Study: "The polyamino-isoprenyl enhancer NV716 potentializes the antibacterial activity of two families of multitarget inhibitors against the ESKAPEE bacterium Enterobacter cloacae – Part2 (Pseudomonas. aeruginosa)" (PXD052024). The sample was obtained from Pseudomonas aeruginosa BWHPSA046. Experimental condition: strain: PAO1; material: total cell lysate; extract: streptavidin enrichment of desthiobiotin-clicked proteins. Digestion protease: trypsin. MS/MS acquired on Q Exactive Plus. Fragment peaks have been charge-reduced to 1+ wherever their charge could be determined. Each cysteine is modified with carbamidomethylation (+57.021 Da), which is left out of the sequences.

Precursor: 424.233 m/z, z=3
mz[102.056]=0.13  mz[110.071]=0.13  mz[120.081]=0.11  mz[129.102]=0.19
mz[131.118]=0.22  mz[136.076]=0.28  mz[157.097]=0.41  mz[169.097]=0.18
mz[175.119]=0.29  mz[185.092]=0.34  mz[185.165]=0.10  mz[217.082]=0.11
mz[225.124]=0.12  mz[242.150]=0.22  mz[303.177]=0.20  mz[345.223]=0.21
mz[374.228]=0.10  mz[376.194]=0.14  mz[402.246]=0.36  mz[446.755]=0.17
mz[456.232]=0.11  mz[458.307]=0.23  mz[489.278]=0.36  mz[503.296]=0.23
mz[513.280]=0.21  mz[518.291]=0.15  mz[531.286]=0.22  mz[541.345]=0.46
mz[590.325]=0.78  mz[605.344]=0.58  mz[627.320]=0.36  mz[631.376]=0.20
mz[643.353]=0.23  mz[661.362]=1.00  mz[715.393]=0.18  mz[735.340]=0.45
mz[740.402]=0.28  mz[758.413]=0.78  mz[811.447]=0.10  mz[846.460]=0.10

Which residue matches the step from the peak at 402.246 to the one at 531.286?
A gap of 129.040 fits glutamate (E), residue mass 129.043.

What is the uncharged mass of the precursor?
The calculation (m/z − 1.00728) × 3 returns 1269.677 Da.

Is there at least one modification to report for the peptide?
No, there is none to report.

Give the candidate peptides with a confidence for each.
RLQDNLEVGAR
Estimated confidence: near certain

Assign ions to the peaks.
[(175.12, "y(1)"), (303.18, "y(3)"), (402.25, "y(4)"), (531.29, "y(5)"), (758.41, "y(7)"), (513.28, "b(4)"), (627.32, "b(5)"), (740.40, "b(6)"), (102.06, "E immonium")]

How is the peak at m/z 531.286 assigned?
The peak at m/z 531.286 comes from y(5), that is, the last 5 residues (EVGAR), charge 1+.

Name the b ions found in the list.
b4, b5 and b6.

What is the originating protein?
Reductase (GNQ20_12550, A0A6A9K096), residues 282 to 292; it is shared, with other genes numbering 8.

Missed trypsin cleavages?
Yes, 1; the enzyme did not cut after R1.